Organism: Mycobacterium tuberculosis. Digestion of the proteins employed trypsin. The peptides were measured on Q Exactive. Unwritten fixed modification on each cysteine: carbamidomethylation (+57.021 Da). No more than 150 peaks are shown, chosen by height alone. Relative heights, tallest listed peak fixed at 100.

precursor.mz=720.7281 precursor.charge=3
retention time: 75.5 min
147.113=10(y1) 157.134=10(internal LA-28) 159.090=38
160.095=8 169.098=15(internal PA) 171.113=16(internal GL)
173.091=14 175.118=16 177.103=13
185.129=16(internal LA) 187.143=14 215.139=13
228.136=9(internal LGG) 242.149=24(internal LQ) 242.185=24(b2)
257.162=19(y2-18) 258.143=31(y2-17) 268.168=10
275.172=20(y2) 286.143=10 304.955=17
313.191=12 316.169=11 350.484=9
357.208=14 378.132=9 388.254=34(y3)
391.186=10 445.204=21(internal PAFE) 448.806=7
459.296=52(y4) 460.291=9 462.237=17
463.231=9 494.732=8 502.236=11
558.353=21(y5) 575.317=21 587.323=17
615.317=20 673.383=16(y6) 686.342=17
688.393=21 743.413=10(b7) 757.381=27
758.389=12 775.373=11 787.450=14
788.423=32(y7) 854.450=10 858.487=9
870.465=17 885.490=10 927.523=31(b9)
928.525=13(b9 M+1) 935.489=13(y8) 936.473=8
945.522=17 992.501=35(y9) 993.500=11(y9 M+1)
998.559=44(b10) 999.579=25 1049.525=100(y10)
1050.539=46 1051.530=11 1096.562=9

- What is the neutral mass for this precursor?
  The m/z less the proton mass (1.00728), all multiplied by 3, is 2159.162 Da.

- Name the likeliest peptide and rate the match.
  * LKPAFEGLAALGGFDDVALQK (0.99)

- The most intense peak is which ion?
  Ion: y10. m/z: 1049.525. Corresponds to the last 10 residues (GGFDDVALQK), charge 1+.

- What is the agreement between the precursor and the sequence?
  Using the theoretical m/z of 720.7282, one obtains an error of -0.1 ppm.